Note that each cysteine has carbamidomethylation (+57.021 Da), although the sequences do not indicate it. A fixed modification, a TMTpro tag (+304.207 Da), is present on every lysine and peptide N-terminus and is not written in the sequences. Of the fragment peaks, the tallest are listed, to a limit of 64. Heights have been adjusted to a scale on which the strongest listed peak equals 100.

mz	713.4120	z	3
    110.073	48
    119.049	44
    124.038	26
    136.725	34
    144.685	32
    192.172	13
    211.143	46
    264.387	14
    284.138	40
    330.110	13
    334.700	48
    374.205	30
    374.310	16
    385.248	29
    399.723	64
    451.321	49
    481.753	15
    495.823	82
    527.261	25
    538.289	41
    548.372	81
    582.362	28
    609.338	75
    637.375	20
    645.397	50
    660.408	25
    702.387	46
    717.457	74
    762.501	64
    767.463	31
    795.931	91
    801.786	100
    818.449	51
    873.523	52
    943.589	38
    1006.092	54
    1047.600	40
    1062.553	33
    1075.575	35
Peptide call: SYFPYLMAVLTPK
Reliability: 0.90
Elemental formula: C91[13C]14H162N16[15N]4O24S | Mass error: -0.0 ppm | Backbone bonds with an ion: 5 of 12 | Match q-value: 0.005 | Taxon: Homo sapiens
Peak assignments: {"y1": 451.32, "y2": 548.37, "b3": 702.39, "y4": 762.50, "b6": 1075.58}

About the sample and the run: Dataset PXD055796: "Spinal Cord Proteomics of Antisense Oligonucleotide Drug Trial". Species: Homo sapiens. enzyme=trypsin. Mass spectrometer Orbitrap Astral, fragmentation HCD.